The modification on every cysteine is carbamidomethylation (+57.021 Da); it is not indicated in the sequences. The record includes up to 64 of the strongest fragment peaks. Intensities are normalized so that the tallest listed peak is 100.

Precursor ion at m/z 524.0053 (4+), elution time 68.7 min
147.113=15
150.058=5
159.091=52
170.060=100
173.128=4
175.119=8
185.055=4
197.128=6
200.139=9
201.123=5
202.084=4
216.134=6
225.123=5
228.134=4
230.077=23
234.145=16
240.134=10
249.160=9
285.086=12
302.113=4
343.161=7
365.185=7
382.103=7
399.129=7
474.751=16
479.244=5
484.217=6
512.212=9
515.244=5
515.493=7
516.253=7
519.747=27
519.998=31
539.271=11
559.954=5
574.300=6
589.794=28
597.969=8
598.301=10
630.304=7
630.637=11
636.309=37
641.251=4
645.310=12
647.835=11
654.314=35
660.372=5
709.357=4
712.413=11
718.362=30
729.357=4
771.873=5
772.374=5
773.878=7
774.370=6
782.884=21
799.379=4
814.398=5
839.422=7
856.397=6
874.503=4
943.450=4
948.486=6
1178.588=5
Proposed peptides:
* WDNLEKETEGLRQEMSK | 99%
Explained intensity: 63%
Bonds covered: 12 of 16
Protein match: Apolipoprotein A-I (APOA1, P02647)
Location: 96-112
Precursor neutral mass: 2091.992 Da
Annotation: 147.11 [y1] | 234.15 [y2] | 365.19 [y3] | 948.49 [y8] | 474.75 [y8²⁺] | 539.27 [y9²⁺] | 1178.59 [y10] | 589.79 [y10²⁺] | 654.31 [y11²⁺] | 718.36 [y12²⁺] | 479.24 [y12³⁺] | 782.88 [y13²⁺] | 839.42 [y14²⁺] | 559.95 [y14³⁺] | 597.97 [y15³⁺] | 636.31 [y16³⁺] | 302.11 [b2] | 216.13 [y2-H2O] | 645.31 [y11-H2O²⁺] | 709.36 [y12-H2O²⁺] | 773.88 [y13-H2O²⁺] | 774.37 [y13-NH3²⁺] | 399.13 [b3-NH3] | 512.21 [b4-NH3] | 641.25 [b5-NH3] | 856.40 [b14-NH3²⁺] | 519.75 [precursor-NH3⁴⁺] | 200.14 [internal-NL-CO] | 202.08 [internal-DN-CO] | 228.13 [internal-NL] | 230.08 [internal-DN] | 343.16 [internal-DNL] | 159.09 [imm. W] | 520.00 [precursor-NH3⁴⁺+i] | 598.30 [y15³⁺+i]

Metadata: The origin of the sample is Homo sapiens. Experimental condition: material: lung tissue; clinical group: adjacent non-malignant lung tissue; method: nanoLC-MS/MS, Q Exactive Plus, data-dependent, label-free. The data were collected using HCD fragmentation.